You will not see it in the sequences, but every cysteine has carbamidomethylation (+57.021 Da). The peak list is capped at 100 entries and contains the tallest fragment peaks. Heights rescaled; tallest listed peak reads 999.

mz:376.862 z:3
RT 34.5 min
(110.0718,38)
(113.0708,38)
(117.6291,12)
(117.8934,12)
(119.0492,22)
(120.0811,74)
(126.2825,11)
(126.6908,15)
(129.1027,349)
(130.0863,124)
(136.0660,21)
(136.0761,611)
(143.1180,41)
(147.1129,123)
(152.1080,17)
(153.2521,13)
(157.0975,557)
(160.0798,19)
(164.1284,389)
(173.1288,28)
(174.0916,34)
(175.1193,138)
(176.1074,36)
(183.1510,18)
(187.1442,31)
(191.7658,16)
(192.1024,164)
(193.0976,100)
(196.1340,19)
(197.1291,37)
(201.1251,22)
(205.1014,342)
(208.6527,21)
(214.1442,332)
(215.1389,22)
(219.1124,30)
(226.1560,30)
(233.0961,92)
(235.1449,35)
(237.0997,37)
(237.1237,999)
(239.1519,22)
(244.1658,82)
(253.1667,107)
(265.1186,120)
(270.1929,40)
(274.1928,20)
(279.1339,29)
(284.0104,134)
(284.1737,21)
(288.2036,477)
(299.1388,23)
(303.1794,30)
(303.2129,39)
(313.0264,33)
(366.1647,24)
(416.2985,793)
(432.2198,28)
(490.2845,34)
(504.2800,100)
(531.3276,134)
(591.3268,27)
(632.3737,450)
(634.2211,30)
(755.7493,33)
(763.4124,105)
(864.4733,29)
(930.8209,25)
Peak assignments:
129.1027: y1-H2O
130.0863: y1-NH3
136.0761: imm(Y)
147.1129: y1
152.1080: y2(2+)
205.1014: internal TM-CO
208.6527: y3(2+)
233.0961: internal TM
237.1237: a2
265.1186: b2
270.1929: internal IR
303.2129: y2
366.1647: b3
416.2985: y3
531.3276: y4
632.3737: y5
763.4124: y6
Possible peptides:
1. TYTMTDIRK (0.99)
PTMs: none
Monoisotopic mass: 1127.5645 Da
Intensity explained: 54%
Cleavages seen: 7 of 8

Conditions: Sample origin: Homo sapiens. MS2 fragmentation method: HCD.